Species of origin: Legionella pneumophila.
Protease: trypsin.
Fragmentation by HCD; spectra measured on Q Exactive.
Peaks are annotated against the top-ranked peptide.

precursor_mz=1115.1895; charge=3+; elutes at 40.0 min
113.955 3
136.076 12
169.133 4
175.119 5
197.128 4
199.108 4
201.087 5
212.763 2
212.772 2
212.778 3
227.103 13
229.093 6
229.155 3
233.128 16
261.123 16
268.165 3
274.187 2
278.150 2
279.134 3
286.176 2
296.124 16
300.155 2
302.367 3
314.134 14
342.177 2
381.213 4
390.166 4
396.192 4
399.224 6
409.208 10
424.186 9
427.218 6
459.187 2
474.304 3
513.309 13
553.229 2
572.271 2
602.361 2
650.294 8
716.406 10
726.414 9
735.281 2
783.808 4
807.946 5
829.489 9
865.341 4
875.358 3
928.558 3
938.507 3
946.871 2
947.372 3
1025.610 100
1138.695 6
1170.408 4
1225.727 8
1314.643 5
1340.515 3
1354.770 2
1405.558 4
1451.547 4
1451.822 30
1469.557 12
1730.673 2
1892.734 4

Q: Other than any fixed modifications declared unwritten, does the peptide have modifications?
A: Yes, namely oxidation on M5 and oxidation on M7.

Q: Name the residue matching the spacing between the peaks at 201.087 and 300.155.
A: The spacing of 99.068 matches valine (V), whose residue mass is 99.068.

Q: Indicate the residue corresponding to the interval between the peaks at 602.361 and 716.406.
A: The spacing of 114.045 matches asparagine (N), whose residue mass is 114.043.

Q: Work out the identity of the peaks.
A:
- 175.119: y1
- 274.187: y2
- 474.304: y4
- 602.361: y5
- 716.406: y6
- 829.489: y7
- 928.558: y8
- 1025.610: y9
- 513.309: y9^2
- 1138.695: y10
- 1225.727: y11
- 1354.770: y12
- 1451.822: y13
- 726.414: y13^2
- 807.946: y14^2
- 201.087: b2
- 300.155: b3
- 1340.515: b11
- 1469.557: b12
- 735.281: b12^2
- 783.808: b13^2
- 865.341: b14^2
- 1892.734: b15
- 946.871: b15^2
- 1405.558: b12-CH4SO
- 1451.547: b12-H2O
- 169.133: int. PV-CO
- 197.128: int. PV
- 199.108: int. EP-CO
- 227.103: int. EP
- 233.128: int. PY-CO
- 261.123: int. PY
- 296.124: int. PES-H2O
- 314.134: int. PES
- 390.166: int. YEP
- 424.186: int. PYY
- 427.218: int. PESL
- 553.229: int. YEPY
- 136.076: immonium Y
- 947.372: b15^2 M+1

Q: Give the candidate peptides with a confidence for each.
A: EAVSM[Oxidation]TM[Oxidation]EHEYEPYYPESLPVINQSLVR (0.99)

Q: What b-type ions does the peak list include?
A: b2, b3, b11, b12, b13, b14 and b15.